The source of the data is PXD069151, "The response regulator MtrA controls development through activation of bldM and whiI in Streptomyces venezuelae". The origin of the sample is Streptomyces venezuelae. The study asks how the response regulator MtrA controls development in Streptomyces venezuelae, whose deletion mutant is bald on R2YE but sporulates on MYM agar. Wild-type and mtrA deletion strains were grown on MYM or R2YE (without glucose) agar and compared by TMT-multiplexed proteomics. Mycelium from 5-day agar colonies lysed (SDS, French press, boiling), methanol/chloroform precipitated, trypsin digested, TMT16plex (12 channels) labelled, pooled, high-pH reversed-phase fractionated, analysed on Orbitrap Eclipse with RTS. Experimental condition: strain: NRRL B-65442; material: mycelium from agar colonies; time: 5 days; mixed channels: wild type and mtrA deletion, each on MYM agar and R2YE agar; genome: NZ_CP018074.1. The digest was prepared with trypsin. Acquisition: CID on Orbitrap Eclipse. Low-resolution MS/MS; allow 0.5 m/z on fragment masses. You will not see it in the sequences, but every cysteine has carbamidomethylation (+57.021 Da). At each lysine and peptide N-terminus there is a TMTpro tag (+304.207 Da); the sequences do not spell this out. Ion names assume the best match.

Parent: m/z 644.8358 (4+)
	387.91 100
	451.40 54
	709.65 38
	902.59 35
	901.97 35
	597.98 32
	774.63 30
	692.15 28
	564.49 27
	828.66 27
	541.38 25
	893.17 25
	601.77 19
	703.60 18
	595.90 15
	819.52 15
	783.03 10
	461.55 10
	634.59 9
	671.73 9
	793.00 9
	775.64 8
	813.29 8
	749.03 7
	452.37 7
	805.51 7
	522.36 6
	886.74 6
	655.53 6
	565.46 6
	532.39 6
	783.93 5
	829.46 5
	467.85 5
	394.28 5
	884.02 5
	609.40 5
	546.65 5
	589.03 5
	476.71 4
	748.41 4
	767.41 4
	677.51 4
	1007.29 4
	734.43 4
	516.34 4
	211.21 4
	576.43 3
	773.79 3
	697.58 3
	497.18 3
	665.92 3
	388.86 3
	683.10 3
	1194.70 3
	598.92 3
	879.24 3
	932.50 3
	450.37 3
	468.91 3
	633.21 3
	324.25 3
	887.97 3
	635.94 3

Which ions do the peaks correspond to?
387.91: y4++ | 451.40: y1 | 452.37: y1 M+1 | 461.55: y5++ | 541.38: b8++ | 564.49: y2 | 565.46: y2 M+1 | 576.43: b3 | 597.98: b9++ | 634.59: y8++ | 655.53: b10++ | 677.51: y3 | 692.15: y9++ | 734.43: b5 | 748.41: y10++ | 774.63: y4 | 775.64: y4 M+1 | 793.00: b12++ | 805.51: b6 | 813.29: y11++ | 819.52: b13-H2O++ | 828.66: b13++ | 886.74: y12++ | 893.17: b14-H2O++ | 901.97: b14++ | 1194.70: b9

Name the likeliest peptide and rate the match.
AAEGTAM[Oxidation]ELDDCAFPLLK, 99%

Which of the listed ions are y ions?
y1, y2, y3, y4, y5, y8, y9, y10, y11 and y12.

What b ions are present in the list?
b3, b5, b6, b8, b9, b10, b12, b13 and b14.

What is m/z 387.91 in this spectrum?
Identity of m/z 387.91: y4++ - the last 4 residues (PLLK), charge 2+.